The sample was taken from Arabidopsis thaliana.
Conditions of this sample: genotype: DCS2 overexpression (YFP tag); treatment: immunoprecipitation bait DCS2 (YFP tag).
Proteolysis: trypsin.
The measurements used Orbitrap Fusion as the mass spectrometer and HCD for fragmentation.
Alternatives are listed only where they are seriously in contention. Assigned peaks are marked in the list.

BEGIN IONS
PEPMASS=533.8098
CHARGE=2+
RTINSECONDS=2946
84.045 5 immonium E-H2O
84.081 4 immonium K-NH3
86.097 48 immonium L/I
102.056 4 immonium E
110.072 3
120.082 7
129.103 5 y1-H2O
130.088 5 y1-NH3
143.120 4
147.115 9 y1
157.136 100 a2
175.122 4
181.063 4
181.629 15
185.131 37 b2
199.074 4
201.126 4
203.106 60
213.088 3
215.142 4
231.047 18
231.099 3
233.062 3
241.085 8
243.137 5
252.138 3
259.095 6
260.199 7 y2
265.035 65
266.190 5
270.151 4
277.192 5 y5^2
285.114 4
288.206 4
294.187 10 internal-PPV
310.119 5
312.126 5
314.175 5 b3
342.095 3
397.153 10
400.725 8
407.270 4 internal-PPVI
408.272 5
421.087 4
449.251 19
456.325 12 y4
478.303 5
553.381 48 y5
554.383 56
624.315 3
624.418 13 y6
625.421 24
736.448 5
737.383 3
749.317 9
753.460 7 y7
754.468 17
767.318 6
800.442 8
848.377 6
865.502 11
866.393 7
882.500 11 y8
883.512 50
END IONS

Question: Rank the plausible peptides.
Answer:
1) AIEEAPPVIK - 0.99